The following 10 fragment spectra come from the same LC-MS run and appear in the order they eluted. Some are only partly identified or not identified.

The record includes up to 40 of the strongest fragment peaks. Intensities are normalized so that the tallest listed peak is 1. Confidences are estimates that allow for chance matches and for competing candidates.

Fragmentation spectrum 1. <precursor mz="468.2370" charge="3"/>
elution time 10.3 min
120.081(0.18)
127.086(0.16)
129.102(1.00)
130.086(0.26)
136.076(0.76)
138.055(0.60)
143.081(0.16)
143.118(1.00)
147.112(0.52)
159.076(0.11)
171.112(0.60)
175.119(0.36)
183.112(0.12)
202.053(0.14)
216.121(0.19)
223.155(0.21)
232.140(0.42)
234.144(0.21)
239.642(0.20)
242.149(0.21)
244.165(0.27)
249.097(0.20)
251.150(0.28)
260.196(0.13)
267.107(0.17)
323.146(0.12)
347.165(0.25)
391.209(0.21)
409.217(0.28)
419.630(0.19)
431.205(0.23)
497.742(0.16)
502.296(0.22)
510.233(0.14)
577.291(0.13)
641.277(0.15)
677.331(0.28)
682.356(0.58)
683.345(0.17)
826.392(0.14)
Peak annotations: y_1-H2O = 129.102, y_1-NH3 = 130.086, Y immonium = 136.076, y_1 = 147.112, a_2 = 223.155, y_2 = 234.144, b_2 = 251.150, b_4-H2O = 391.209, b_4 = 409.217, y_9(2+) = 497.742, y_5 = 641.277, y_7 = 826.392
Rank 1: HLASPAGKDEYSK [probable, 95%]
Modified residues: none
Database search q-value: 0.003

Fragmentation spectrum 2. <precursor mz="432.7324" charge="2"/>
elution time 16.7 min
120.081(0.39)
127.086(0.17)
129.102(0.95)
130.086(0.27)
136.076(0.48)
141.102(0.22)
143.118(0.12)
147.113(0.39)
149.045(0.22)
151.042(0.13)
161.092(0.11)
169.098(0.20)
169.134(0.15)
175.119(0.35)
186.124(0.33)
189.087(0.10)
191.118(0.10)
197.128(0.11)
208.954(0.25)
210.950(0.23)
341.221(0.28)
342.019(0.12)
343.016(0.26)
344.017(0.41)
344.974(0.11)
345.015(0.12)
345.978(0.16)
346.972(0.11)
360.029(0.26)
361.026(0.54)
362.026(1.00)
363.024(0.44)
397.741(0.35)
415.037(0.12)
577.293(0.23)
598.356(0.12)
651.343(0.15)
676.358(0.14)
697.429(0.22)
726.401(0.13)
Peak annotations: none made
Rank 1: no reliable match

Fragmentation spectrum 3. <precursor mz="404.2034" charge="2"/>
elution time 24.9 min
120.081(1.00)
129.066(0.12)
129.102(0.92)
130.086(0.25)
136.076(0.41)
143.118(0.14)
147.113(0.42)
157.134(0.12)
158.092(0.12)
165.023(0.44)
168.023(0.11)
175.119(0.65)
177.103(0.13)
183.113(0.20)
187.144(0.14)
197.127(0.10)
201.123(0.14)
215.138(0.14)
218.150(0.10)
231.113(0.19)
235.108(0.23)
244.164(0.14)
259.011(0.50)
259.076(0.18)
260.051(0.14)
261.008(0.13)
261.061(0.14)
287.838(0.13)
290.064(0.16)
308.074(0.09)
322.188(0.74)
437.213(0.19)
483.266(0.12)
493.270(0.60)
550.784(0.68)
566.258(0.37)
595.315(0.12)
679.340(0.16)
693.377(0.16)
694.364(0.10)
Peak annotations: F immonium = 120.081, b_2 = 129.066, y_1-NH3 = 158.092, y_1 = 175.119, y_2 = 322.188, y_3 = 437.213, y_4 = 566.258, y_5 = 679.340
Rank 1: GAIEDFR [probable, 85%]
Modified residues: none
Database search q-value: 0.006

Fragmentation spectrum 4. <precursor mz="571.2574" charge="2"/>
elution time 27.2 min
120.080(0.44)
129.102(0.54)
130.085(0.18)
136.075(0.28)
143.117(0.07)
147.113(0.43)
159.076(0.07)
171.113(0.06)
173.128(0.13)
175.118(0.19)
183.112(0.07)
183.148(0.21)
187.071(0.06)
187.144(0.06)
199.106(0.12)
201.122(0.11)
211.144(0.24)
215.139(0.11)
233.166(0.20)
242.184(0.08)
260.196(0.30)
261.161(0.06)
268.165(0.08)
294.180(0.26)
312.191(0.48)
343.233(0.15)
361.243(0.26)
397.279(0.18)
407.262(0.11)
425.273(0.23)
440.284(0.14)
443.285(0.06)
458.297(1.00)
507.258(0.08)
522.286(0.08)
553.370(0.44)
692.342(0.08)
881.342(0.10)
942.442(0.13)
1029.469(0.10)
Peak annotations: none made
Rank 1: no confident match

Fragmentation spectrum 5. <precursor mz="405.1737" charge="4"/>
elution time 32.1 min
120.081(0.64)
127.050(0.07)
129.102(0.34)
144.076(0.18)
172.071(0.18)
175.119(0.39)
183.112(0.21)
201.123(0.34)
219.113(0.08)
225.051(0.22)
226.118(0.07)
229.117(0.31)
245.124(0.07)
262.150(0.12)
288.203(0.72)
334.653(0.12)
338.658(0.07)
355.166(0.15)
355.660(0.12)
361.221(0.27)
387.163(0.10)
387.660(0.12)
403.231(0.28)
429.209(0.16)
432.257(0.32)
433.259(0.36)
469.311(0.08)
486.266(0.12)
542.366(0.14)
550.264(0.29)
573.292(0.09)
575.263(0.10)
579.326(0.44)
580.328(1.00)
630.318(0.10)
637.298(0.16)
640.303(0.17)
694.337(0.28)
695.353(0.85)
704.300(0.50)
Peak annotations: none made
Rank 1: none found

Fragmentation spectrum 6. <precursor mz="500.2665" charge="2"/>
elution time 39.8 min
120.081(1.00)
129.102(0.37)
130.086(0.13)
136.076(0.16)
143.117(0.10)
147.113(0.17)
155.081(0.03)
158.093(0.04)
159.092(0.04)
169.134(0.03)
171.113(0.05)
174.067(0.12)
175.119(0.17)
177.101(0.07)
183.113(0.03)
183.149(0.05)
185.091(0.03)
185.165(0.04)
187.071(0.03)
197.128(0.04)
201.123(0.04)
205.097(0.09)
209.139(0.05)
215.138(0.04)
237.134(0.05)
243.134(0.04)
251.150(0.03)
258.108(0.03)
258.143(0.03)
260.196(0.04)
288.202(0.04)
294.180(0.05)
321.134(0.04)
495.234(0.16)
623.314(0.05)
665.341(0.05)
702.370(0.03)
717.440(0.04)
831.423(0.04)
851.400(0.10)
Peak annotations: none made
Rank 1: unassigned

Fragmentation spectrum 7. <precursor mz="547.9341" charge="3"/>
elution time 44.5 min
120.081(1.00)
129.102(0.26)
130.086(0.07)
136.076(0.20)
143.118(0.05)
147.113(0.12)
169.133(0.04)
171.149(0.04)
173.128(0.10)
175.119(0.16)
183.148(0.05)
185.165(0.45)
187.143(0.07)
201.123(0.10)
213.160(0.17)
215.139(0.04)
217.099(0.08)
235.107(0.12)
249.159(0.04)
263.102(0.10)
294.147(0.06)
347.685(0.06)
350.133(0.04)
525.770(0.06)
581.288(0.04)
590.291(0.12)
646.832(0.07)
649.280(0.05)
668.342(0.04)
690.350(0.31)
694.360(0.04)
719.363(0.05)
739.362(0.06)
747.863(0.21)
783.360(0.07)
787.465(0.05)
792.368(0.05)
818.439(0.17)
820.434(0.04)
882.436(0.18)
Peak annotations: none made
Rank 1: no peptide assigned

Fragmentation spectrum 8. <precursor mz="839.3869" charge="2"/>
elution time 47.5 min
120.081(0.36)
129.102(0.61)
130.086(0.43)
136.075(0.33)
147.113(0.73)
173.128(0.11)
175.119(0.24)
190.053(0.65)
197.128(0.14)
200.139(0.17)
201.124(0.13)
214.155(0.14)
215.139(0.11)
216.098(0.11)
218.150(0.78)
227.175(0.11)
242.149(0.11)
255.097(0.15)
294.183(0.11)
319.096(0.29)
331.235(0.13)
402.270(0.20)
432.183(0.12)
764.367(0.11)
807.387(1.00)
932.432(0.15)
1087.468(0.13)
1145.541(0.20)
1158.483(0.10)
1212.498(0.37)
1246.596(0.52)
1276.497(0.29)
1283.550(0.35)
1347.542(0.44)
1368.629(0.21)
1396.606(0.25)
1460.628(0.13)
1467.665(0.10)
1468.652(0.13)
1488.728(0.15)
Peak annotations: none made
Rank 1: unknown

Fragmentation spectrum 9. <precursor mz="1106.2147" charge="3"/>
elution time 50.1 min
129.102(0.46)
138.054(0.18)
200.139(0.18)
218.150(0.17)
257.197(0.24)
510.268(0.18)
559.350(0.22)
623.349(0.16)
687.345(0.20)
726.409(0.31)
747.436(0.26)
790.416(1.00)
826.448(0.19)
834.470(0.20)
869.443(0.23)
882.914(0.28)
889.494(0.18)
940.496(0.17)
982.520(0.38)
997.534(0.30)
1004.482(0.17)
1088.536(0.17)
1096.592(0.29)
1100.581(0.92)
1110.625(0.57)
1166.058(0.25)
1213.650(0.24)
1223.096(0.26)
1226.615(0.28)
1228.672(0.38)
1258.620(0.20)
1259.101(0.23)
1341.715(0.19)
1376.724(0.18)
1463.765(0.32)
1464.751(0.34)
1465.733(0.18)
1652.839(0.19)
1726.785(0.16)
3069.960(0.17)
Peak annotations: none made
Rank 1: unidentified

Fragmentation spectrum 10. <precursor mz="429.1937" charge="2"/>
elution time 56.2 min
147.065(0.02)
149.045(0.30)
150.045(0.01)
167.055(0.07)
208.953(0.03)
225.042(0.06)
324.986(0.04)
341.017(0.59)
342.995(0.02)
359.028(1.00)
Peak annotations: none made
Rank 1: no reliable match

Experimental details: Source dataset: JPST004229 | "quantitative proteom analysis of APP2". The sample derives from Arabidopsis thaliana. Peptides were generated by digestion with trypsin. The fragmentation method was HCD, and the measurements were made on Orbitrap Exploris 480.